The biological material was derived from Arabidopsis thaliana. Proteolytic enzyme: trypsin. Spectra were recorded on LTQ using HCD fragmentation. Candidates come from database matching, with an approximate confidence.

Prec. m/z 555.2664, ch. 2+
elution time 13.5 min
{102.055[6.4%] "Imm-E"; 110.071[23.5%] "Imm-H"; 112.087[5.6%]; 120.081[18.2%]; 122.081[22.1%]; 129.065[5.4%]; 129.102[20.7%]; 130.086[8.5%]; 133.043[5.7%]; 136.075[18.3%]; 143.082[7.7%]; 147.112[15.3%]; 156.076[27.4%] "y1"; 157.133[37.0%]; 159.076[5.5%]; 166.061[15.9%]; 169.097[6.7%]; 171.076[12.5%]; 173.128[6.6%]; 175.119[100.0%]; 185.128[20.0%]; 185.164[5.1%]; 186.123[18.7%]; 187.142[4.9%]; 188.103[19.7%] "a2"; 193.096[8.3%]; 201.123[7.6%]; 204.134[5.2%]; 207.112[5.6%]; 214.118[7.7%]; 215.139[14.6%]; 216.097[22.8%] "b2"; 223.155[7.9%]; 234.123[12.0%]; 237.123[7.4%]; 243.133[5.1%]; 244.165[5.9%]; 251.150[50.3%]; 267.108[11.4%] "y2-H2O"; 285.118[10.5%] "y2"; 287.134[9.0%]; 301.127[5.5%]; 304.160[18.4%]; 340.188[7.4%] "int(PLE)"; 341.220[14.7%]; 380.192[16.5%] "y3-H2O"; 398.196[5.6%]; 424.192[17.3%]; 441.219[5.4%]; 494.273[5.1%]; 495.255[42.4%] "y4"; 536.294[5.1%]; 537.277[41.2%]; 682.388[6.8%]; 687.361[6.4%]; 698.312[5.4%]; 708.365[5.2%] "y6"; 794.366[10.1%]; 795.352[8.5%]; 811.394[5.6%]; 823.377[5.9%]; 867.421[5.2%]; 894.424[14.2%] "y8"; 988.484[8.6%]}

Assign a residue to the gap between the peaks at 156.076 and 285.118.
The spacing of 129.042 matches glutamate (E), whose residue mass is 129.043.

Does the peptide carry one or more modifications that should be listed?
No reportable modification.

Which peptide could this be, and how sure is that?
NTGENVPLEH
Reliability: very strong, 99%

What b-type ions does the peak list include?
b2.

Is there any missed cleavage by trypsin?
The peptide contains none.